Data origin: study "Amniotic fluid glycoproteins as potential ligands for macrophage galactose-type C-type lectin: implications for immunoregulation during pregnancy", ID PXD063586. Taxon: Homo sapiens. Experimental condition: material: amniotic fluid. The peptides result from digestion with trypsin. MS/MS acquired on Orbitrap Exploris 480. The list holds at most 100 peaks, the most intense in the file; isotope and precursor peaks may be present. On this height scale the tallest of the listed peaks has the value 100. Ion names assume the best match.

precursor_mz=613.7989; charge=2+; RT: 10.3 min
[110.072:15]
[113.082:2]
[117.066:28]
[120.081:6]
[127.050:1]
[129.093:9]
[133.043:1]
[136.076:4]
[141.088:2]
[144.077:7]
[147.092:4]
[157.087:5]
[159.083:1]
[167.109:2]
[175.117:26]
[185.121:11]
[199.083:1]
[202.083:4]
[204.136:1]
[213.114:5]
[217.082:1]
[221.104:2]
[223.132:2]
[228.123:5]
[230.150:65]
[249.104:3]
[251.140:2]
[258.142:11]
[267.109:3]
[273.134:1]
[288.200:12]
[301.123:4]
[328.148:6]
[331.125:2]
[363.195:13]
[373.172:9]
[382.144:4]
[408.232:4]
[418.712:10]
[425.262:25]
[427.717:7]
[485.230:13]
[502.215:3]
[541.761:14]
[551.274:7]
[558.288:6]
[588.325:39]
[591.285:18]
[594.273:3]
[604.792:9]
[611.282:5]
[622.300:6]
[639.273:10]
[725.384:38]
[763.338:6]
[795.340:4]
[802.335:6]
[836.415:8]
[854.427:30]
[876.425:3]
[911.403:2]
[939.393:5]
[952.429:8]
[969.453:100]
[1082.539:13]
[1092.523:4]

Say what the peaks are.
y1 +R: 175.117
y2 +I: 288.200
y3 +H: 425.262
y4 +Y: 588.325
y5 +H: 725.384
y5^2+: 363.195
y6 +E: 854.427
y6^2+: 427.717
y7 +D: 969.453
y7^2+: 485.230
y8 +L: 1082.539
b2 +[+57.0215]-SL: 258.142
b3 +D: 373.172
b4 +E: 502.215
b5 +H: 639.273
b6 +Y: 802.335
b7 +H: 939.393
y3-NH3: 408.232
y6-H2O: 836.415
y6-H2O^2+: 418.712
y7-NH3: 952.429
a1: 117.066
a2: 230.150
a5: 611.282
a7: 911.403
prec-H2O^2+: 604.792
int. EH: 267.109
int. HYHI: 551.274
Imm-H: 110.072
Imm-Y: 136.076

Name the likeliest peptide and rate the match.
[+57.0215]-SLDEHYHIR
Est. probability: 85%
Other possibilities: none found

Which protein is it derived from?
Apolipoprotein B-100 (APOB, P04114), residues 2211 to 2219.

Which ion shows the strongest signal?
Peak at m/z 969.453, assigned y7: the last 7 residues (DEHYHIR), charge 1+.

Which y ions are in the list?
y1, y2, y3, y4, y5, y6, y7 and y8.